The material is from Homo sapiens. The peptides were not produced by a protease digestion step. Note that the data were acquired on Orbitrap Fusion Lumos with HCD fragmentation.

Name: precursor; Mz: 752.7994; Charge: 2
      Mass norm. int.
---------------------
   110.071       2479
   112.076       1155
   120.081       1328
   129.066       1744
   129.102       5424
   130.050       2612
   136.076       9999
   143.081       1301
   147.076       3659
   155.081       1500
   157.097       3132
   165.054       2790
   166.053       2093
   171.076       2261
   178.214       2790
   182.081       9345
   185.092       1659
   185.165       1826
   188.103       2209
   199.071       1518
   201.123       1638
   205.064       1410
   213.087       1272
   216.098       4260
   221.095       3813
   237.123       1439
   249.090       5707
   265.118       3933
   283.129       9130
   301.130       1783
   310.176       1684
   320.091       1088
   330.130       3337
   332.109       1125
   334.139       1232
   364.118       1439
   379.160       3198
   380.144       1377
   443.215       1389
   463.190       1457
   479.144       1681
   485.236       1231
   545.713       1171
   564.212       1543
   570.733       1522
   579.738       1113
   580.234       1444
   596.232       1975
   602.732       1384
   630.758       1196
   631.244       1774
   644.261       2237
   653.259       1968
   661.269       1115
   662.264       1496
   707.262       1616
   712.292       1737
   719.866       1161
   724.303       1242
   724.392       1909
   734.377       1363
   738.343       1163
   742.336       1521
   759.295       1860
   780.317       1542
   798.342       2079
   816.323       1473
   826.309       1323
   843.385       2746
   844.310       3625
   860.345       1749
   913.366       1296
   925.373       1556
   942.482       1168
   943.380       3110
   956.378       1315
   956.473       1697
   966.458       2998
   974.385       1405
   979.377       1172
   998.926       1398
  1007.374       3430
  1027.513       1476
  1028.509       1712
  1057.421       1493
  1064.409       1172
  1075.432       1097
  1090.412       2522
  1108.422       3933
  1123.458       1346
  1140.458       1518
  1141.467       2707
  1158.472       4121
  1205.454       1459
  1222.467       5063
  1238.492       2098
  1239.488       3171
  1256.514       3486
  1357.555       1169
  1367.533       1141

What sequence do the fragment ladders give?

Charge 2+ and m/z 752.7994 put the neutral mass of the precursor at 1503.584 Da.

For the y series, read from the C-terminus and start from water plus a proton (19.018):
y1 182.081: +163.063 = Y
y2 283.129: +101.048 = T
y? 798.342: +515.213 = residues left unassigned
y? 913.366: +115.024 = D
y? 1141.467: +228.101 = perhaps D + L/I, or E + V, or M + P, or N + N (order unknown)
y? 1256.514: +115.047 = D
y? 1357.555: +101.041 = T
MH+ minus the last y ion: 147.04 = M(+15.99)

With a proton (1.007) as the starting point, the b ladder from the N-terminus reads:
b2 249.090: +248.083 = perhaps M(+15.99) + T (order unknown)
b3 364.118: +115.028 = D
b4 479.144: +115.026 = D
b6 707.262: +228.118 = perhaps D + L/I, or E + V (order unknown)
b7 844.310: +137.048 = H
b8 1007.374: +163.064 = Y
b9 1108.422: +101.048 = T
b10 1222.467: +114.045 = N
Taking water and the last b ion from MH+ leaves 264.11 = perhaps T + Y (order unknown)

Across the two ladders, b 479.144 to the complement of y 913.366: 113.09 = L/I

Matched to M[Oxidation]TDDLDHYTNTY, 1503.582 Da calc. Note that the steps do not separate L from I.

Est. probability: 99%
Peak annotations: 182.081 y1; 283.129 y2; 798.342 y6; 913.366 y7; 1141.467 y9; 1256.514 y10; 1357.555 y11; 249.090 b2; 364.118 b3; 479.144 b4; 707.262 b6; 844.310 b7; 1007.374 b8; 1108.422 b9; 1222.467 b10; 662.264 b11++; 265.118 y2-H2O; 379.160 y3-H2O; 380.144 y3-NH3; 644.261 y5-NH3; 1123.458 y9-H2O; 1238.492 y10-H2O; 1239.488 y10-NH3; 185.092 b2-CH4SO; 780.317 b7-CH4SO; 826.309 b7-H2O; 943.380 b8-CH4SO; 1090.412 b9-H2O; 545.713 b9-H2O++; 1158.472 b10-CH4SO; 1205.454 b10-NH3; 602.732 b10-H2O++; 653.259 b11-H2O++; 221.095 a2; 816.323 a7; 979.377 a8; 188.103 int. TN-CO; 216.098 int. TN; 301.130 int. HY; 332.109 int. TDD; 110.071 H immonium; 136.076 Y immonium